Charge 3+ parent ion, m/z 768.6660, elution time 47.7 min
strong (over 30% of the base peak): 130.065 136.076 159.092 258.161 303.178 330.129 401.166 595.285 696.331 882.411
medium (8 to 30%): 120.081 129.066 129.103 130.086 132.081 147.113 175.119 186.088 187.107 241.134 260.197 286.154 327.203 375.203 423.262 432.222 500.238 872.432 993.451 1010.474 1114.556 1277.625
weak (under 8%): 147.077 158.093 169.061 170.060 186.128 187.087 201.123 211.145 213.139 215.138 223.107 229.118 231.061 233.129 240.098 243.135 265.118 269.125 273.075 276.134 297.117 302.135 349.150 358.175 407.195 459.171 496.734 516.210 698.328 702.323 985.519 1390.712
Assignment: WVN(deam)DVEDSYGQQWTYEQR
Chance of being right: 0.95
Other possibilities: none close
Formula: C102H138N26O36
Monoisotopic mass: 2302.9767 Da
Mass error: -0.2 ppm
Share of listed intensity explained: 53%
Protein's organism: Mus musculus
Neutral mass: 2302.976 Da
Stretches of unproven order: W1-V2, N3-D4, V5-Q11
Marked peaks: 175.119 [y1] | 303.178 [y2] | 432.222 [y3] | 595.285 [y4] | 696.331 [y5] | 882.411 [y6] | 1010.474 [y7] | 286.154 [b2] | 516.210 [b4] | 158.093 [y1-NH3] | 993.451 [y7-NH3] | 496.734 [y7-H2O^2] | 258.161 [a2] | 186.088 [int(GQ)] | 201.123 [int(VE-CO)] | 229.118 [int(VE)] | 231.061 [int(N(deam)D)] | 265.118 [int(TY)] | 330.129 [int(VN(deam)D)] | 349.150 [int(YGQ)] | 459.171 [int(N(deam)DVE)] | 136.076 [imm Y] | 159.092 [imm W]

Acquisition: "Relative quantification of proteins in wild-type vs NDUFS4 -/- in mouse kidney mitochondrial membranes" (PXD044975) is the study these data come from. Derived from Mus musculus. The sample: material: kidney mitochondrial membranes; genotype: Ndufs4 knockout (-/-); health: Leigh syndrome model; time: age 4-5 weeks. Peptides were generated by digestion with trypsin. Instrument used: Q Exactive HF. Fragmentation used: HCD.